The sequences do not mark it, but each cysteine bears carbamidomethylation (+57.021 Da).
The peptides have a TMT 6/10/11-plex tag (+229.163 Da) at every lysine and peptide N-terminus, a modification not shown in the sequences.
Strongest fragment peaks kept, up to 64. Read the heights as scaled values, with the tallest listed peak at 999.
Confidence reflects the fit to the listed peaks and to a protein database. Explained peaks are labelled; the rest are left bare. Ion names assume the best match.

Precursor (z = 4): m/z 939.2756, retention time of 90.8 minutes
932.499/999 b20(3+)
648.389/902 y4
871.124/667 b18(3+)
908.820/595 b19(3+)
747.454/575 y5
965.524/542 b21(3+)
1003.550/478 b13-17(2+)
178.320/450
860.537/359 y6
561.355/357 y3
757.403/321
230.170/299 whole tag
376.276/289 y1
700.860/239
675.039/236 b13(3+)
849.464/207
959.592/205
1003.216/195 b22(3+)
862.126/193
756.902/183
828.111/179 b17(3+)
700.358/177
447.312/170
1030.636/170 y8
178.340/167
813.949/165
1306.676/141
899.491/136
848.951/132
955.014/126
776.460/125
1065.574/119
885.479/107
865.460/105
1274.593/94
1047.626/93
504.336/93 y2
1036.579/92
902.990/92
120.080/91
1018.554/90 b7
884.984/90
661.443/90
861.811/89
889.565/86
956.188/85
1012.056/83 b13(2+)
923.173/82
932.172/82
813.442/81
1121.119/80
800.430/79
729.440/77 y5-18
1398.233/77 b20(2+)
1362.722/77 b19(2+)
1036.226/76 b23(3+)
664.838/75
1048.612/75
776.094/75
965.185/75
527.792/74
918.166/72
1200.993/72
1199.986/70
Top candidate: LTPAQYDRYVNKDMSIQELAVLVSGQK, probability 90%
Modified residues: only the fixed ones | Elemental formula: C159[13C]12H280N39[15N]3O49S | Calculated monoisotopic mass: 3753.0744 Da | Precursor mass error: -0.3 ppm | Explained intensity: 58% | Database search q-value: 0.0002 | Protein match: Periplakin (PPL, O60437) | Protein positions: 1730-1756 | Species: Homo sapiens | Observed mass: 3753.073 Da | Order taken from the database: L1-D7, R8-D13, M14-Q17

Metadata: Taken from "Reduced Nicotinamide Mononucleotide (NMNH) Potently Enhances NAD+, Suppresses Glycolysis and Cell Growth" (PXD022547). Origin (species): Homo sapiens. The sample: material: cultured cells. The enzyme used for digestion was trypsin. Fragment spectra were generated by HCD and measured on Orbitrap Fusion Lumos.